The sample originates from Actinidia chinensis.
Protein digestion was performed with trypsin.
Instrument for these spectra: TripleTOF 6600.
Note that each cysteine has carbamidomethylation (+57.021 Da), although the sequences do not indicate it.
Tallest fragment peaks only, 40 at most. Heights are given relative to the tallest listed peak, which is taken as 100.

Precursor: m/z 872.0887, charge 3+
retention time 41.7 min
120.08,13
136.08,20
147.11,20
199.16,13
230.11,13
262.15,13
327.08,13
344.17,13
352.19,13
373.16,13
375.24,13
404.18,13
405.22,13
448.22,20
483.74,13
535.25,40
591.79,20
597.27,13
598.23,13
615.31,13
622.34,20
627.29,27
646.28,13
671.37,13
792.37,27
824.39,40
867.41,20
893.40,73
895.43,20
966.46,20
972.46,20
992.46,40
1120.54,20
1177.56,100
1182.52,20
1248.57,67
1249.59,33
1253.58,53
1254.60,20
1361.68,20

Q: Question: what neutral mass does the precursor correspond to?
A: With 1.00728 as the proton mass, (m/z − 1.00728) × 3 = 2613.244 Da.

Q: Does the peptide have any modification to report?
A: No modifications to list.

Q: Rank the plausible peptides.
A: VHDDMLLAASEALAGQVTQECLDK (99%)

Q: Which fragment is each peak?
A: y10 (1177.56); y7 (893.40); y11 (1248.57); b12 (1253.58); y4 (535.25); b7 (824.39); y8 (992.46); y23-NH3++ (1249.59); b12++ (627.29); y1 (147.11); b8++ (448.22); b11++ (591.79); b8 (895.43); b9 (966.46); y9 (1120.54); y12 (1361.68); TQ internal (230.11); b9++ (483.74); b5 (598.23); y5-H2O (646.28)

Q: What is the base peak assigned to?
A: The peak at m/z 1177.56 is assigned to y10, which represents the last 10 residues (GQVTQECLDK), charge 1+.